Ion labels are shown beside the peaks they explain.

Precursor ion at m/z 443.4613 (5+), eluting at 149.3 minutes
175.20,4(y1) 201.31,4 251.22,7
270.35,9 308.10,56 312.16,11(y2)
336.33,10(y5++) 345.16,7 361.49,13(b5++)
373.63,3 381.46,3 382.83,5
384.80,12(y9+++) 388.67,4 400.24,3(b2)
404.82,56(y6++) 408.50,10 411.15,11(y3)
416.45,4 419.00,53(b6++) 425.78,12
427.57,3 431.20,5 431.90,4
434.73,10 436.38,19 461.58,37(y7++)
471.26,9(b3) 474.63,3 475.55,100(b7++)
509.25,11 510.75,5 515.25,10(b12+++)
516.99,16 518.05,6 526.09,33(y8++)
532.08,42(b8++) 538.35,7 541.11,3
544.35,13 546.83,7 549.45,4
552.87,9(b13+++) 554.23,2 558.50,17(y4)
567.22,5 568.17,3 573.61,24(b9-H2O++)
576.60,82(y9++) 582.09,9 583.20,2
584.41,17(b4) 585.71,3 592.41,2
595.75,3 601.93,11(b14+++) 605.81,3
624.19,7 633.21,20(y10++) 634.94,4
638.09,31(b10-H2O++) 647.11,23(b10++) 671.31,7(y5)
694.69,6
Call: [TMT6plex]-GLALHDILTEIHLFVHR
Assignment confidence: 99%
Modified residues: a TMT 6/10/11-plex tag on the N-terminus
Molecular formula: C100[13C]4H166N27[15N]O25
Monoisotopic mass: 2212.2683 Da
Explained intensity: 69%
Neutral mass: 2212.270 Da
Order not shown by the fragments: G1-L2

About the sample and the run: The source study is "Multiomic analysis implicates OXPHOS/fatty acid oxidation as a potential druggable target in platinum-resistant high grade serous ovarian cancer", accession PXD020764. The sample originates from Homo sapiens. Sample details: material: cells; health: high grade serous ovarian cancer; extract: acetyl-lysine peptide enrichment (acetylome); multiplexed conditions: cell line pairs (platinum-sensitive and resistant), carboplatin 8 h, 24 h or vehicle, plus bridge channel. Proteins were proteolysed with trypsin. Instrument used: Orbitrap Fusion. Fragmentation used: CID. The fragment scans are low resolution (about ±0.5 m/z).